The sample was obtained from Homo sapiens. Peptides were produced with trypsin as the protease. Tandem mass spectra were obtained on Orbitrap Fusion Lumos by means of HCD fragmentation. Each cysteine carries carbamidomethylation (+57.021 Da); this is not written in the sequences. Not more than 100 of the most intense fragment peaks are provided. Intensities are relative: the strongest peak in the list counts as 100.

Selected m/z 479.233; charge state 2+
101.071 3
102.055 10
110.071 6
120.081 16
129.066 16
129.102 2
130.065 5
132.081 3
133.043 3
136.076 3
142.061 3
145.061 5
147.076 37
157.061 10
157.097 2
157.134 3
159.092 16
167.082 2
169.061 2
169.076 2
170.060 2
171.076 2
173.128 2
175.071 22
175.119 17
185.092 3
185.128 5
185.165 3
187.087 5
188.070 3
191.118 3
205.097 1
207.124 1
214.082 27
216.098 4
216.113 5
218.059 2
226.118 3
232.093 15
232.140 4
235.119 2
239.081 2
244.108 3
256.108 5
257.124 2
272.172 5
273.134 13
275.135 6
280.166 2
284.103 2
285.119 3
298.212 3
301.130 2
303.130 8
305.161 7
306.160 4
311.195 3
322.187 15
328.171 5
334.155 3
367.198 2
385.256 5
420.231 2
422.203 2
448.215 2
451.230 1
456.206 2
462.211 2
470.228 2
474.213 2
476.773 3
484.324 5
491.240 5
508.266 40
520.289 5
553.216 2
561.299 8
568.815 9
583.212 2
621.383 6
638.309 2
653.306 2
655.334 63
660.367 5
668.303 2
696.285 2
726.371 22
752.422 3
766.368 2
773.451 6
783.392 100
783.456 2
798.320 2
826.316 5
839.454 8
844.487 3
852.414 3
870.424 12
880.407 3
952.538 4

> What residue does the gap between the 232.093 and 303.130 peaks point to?
The residue mass of alanine (A) is 71.037, which matches the gap of 71.037.

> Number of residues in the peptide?
8 residues long.

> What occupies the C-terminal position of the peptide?
Arginine (R)

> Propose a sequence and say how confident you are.
SSGAFWFR
Estimated probability: 99%
Other contenders: n/a

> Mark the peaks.
101.071 [int(GA-CO)], 120.081 [Imm-F], 129.066 [int(GA)], 145.061 [int(SG)], 147.076 [a2], 157.061 [b2-H2O], 159.092 [Imm-W], 175.071 [b2], 175.119 [y1], 214.082 [b3-H2O], 216.098 [int(SGA)], 232.093 [b3], 275.135 [a4], 285.119 [b4-H2O], 303.130 [b4], 305.161 [y2-NH3], 306.160 [int(FW-CO)], 322.187 [y2], 328.171 [y4++], 334.155 [int(FW)], 462.211 [int(GAFW)], 470.228 [p-H2O++], 491.240 [y3-NH3], 508.266 [y3], 638.309 [y4-NH3], 655.334 [y4], 726.371 [y5], 766.368 [y6-NH3], 783.392 [y6], 852.414 [y7-H2O], 870.424 [y7]

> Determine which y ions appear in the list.
y1, y2, y3, y4, y5, y6 and y7.

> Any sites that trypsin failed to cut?
No site was missed.